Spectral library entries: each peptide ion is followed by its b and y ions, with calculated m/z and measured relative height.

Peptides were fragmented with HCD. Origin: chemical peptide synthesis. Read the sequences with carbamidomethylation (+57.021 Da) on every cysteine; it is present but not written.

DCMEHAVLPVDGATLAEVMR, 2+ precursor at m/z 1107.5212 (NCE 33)
```text
175.119|9 (y1),
276.065|10 (b2),
405.228|5 (y3),
407.105|4 (b3),
534.270|1 (y4),
536.148|5 (b4),
605.308|3 (y5),
673.207|32 (b5),
718.392|2 (y6),
744.244|49 (b6),
819.439|2 (y7),
839.951|2 (y16^2),
843.312|38 (b7),
947.498|40 (y9),
956.396|16 (b8),
1062.525|8 (y10),
1152.518|1 (b10),
1161.593|4 (y11),
1258.646|100 (y12),
1267.545|2 (b11),
1371.730|39 (y13),
1470.798|24 (y14),
1541.836|19 (y15),
1678.895|4 (y16)
```

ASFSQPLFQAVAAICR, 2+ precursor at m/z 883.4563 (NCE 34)
```text
159.076|3 (b2),
175.119|9 (y1),
306.145|3 (b3),
335.150|6 (y2),
393.177|6 (b4),
448.234|4 (y3),
519.271|8 (y4),
521.235|2 (b5),
590.308|12 (y5),
623.342|3 (y11^2),
689.376|10 (y6),
760.413|16 (y7),
888.472|18 (y8),
1035.540|21 (y9),
1148.625|7 (y10),
1245.677|100 (y11),
1373.736|4 (y12),
1460.768|4 (y13)
```

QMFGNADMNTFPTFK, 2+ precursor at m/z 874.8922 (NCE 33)
```text
147.113|16 (y1),
260.106|19 (b2),
294.181|21 (y2),
395.229|10 (y3),
407.175|8 (b3),
492.282|100 (y4),
639.350|12 (y5),
740.398|9 (y6),
854.441|10 (y7),
985.481|17 (y8),
1100.508|17 (y9),
1171.545|10 (y10),
1285.588|8 (y11),
1342.610|12 (y12),
1489.678|13 (y13)
```

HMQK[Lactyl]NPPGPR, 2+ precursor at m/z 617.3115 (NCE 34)
```text
175.119|9 (y1),
269.107|58 (b2),
272.172|6 (y2),
329.193|2 (y3),
397.165|7 (b3),
426.246|11 (y4),
483.262|2 (y8^2),
523.299|59 (y5),
548.782|5 (y9^2),
597.281|8 (b4),
637.342|25 (y6),
711.324|18 (b5),
837.458|36 (y7),
965.516|100 (y8),
1096.557|78 (y9)
```